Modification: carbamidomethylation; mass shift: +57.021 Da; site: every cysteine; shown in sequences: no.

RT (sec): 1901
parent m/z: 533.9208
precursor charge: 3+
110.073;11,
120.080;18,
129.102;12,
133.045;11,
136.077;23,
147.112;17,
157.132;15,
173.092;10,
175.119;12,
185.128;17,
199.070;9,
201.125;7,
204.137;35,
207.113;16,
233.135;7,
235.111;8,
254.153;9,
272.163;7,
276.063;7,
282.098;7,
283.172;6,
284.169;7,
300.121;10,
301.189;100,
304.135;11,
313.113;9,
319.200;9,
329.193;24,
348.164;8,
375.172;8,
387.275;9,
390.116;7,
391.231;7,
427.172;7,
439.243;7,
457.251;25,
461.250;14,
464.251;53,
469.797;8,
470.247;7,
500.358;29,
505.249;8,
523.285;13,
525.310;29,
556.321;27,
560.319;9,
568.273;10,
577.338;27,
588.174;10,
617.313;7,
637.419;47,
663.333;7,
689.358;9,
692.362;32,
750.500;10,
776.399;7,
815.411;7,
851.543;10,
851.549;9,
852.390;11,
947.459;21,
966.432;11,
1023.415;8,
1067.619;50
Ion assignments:
147.112 y1 +K
204.137 y2 +G
301.189 y3 +P
464.251 y4 +Y
577.338 y5 +I
692.362 y6 +D
852.390 y7 +C
966.432 y8 +N
185.128 b2 +IA
272.163 b3 +S
1023.415 b9
129.102 y1-H2O
560.319 y5-NH3
254.153 b3-H2O
157.132 a2
120.080 Imm-F
136.077 Imm-Y
Proposed sequence: IASFSQNCDIYPGK, 99%
PTMs: only the fixed ones
Calculated monoisotopic mass: 1598.7399 Da
Mass error: +0.4 ppm
Intensity explained: 40%
Bond coverage: 10 of 13
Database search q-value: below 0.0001
Precursor neutral mass: 1598.741 Da

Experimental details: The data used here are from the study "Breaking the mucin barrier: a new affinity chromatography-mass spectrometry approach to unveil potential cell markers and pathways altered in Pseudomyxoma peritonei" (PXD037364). Organisms in this study: Homo sapiens and Trypanosoma cruzi cruzi. Proteins were proteolysed with trypsin. Acquisition was done on TripleTOF 6600.